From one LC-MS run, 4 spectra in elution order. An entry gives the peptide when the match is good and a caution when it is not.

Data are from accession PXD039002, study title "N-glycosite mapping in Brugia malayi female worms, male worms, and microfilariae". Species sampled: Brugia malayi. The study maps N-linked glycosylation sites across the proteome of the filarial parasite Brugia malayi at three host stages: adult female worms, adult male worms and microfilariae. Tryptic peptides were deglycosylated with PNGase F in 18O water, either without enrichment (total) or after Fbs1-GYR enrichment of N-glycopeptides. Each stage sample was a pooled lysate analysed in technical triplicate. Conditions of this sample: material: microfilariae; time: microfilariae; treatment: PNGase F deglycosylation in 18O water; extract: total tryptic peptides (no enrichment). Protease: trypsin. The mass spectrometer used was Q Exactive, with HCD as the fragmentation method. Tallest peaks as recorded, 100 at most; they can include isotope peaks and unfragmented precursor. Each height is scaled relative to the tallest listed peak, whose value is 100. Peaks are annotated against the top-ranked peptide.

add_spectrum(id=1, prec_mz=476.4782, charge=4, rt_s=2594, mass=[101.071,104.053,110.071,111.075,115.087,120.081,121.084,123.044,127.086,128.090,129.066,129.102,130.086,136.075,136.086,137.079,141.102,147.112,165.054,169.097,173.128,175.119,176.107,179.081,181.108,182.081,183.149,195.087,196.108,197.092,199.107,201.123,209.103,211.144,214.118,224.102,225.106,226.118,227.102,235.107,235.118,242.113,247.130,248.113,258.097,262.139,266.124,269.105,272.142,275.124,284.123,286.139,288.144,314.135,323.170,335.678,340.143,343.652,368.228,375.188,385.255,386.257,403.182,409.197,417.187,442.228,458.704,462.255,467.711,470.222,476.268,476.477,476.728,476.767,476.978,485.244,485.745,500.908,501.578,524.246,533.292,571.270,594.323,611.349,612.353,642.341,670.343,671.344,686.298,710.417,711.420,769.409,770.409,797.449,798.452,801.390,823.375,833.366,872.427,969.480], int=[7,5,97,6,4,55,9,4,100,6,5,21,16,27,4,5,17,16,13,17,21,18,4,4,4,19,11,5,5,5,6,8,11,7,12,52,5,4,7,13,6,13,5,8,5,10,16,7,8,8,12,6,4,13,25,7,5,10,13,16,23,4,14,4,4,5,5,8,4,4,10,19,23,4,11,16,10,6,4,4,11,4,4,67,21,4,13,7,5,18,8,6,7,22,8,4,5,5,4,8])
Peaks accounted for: no assignments
Putative IDs: none found

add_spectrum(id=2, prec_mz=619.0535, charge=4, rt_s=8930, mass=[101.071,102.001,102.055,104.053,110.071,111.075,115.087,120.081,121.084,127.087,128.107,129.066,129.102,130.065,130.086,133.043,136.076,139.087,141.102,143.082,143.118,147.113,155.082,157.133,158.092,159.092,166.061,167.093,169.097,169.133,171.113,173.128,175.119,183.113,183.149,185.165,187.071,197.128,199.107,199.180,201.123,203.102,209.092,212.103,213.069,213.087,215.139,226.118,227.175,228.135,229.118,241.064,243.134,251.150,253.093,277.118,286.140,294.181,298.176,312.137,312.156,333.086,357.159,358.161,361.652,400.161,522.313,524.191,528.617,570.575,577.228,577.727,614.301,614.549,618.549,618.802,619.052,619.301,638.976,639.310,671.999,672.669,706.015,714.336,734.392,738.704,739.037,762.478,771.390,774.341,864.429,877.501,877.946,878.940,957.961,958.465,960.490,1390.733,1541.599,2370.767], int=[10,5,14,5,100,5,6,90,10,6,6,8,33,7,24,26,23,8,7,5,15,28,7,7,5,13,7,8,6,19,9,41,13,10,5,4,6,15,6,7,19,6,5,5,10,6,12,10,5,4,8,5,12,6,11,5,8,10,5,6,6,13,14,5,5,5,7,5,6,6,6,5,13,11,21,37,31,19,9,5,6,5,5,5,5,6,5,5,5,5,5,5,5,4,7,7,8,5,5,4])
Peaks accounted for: 147.113 y1 +K, 294.181 y2 +F, 762.478 y6, 877.501 y7 +D, 877.946 y15++, 957.961 y16++ +C(+57.02), 638.976 y16+++, 671.999 y17+++ +V, 738.704 y19+++ +VT, 357.159 b3 +C(+57.02)PV, 570.575 b15+++, 129.102 y1-H2O, 130.086 y1-NH3, 133.043 a1, 618.549 parent++++, 298.176 internal-PVT, 333.086 internal-C(+57.02)GD, 400.161 internal-FHD, 101.071 imm Q, 102.055 imm E, 110.071 imm H, 120.081 imm F, 111.075 imm H M+1, 121.084 imm F M+1, 358.161 b3 M+1, 618.802 parent++++ M+1, 619.052 parent++++ M+2, 619.301 parent++++ M+3, 639.310 y16+++ M+1, 739.037 y19+++ M+1, 958.465 y16++ M+1
Putative IDs:
1. C(+57.02)PVTVC(+57.02)GDVHGQFHDLLELFK picked at isotope +2 - 0.99
Elemental formula: C110H167N29O32S2
Monoisotopic mass: 2470.1773 Da
Protein match: Serine/threonine-protein phosphatase (bma-let-92.1, A0A0K0K0W1)
Position in protein: 68-88

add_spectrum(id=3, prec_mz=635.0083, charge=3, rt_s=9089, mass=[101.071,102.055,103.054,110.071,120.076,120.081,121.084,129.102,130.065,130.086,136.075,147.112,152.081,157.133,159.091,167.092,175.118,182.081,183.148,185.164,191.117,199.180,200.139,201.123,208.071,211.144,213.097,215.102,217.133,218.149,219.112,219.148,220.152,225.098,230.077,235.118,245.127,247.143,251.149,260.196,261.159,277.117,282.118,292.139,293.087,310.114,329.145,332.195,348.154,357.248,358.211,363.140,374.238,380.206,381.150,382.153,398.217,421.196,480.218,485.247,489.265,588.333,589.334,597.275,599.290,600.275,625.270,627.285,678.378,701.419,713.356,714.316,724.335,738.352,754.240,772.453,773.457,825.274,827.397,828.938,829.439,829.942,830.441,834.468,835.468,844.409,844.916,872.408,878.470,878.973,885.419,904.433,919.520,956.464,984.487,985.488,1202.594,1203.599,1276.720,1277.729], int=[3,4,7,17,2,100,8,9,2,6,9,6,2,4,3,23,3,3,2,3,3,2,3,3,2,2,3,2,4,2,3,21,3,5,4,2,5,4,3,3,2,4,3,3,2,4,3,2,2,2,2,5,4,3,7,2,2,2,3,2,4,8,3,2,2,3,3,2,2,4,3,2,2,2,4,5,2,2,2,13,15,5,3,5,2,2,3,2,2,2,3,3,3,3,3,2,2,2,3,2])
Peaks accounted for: 147.112 y1 +K, 260.196 y2 +L, 374.238 y3 +N, 489.265 y4 +D, 588.333 y5 +V, 701.419 y6 +I, 772.453 y7 +A, 919.520 y8 +F, 1276.720 y11 +PFL, 828.938 y14++ +ADH(+57.02), 878.470 y15++ +V, 247.143 b2 +FV, 627.285 b5 +ADH(+57.02), 724.335 b6 +P, 984.487 b8 +FL, 1202.594 b10 +FA, 129.102 y1-H2O, 130.086 y1-NH3, 219.148 a2, 599.290 a5, 191.117 internal-FA-CO, 215.102 internal-VD, 217.133 internal-PF-CO, 219.112 internal-FA, 230.077 internal-DN, 245.127 internal-PF, 261.159 internal-FL, 282.118 internal-DH(+57.02)-CO, 292.139 internal-H(+57.02)P, 310.114 internal-DH(+57.02), 329.145 internal-VDN, 332.195 internal-LFA, 358.211 internal-PFL, 381.150 internal-ADH(+57.02), 480.218 internal-VADH(+57.02), 110.071 imm H, 120.081 imm F, 121.084 imm F M+1, 220.152 a2 M+1, 382.153 internal-ADH(+57.02) M+1, 589.334 y5 M+1, 773.457 y7 M+1, 829.439 y14++ M+1, 829.942 y14++ M+2, 830.441 y14++ M+3, 878.973 y15++ M+1, 985.488 b8 M+1, 1203.599 b10 M+1, 1277.729 y11 M+1
Putative IDs:
1. FVADH(+57.02)PFLFAIVDNLK - 0.70

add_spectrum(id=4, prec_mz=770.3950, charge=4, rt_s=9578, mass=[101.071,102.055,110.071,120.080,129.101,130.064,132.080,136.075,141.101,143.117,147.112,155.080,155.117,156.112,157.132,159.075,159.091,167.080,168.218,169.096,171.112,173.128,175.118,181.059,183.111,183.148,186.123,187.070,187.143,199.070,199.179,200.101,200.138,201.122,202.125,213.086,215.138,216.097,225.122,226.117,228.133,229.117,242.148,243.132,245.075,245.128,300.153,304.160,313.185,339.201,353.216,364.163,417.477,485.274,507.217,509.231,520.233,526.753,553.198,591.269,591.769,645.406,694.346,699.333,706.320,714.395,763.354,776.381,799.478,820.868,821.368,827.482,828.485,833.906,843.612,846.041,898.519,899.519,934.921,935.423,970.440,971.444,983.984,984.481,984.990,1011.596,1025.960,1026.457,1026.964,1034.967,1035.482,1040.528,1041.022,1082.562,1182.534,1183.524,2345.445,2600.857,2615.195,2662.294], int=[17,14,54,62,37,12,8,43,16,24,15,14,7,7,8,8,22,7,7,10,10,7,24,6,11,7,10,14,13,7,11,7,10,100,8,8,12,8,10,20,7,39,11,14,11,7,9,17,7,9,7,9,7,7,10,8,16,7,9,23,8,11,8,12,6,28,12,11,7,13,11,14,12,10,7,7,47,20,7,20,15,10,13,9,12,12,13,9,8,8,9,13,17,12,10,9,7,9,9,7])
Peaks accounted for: 175.118 y1 +R, 304.160 y2 +E, 520.233 y4 +SE, 591.269 y5 +A, 776.381 y6 +K(+57.02), 1182.534 y9 +NEY, 763.354 y12++ +ETL, 820.868 y13++ +D, 934.921 y15++ +DL, 970.440 y16++ +A, 714.395 b6, 827.482 b7 +L, 898.519 b8 +A, 1011.596 b9 +I, 1025.960 y17-NH3++, 353.216 b3-H2O, 300.153 internal-ADL, 313.185 internal-AIQ, 101.071 imm Q, 102.055 imm E, 136.075 imm Y, 821.368 y13++ M+1, 828.485 b7 M+1, 899.519 b8 M+1, 1026.457 y17-NH3++ M+1, 1026.964 y17-NH3++ M+2
Putative IDs:
1. KLETELLAIQADLDETLNEYK(+57.02)ASEER - 0.75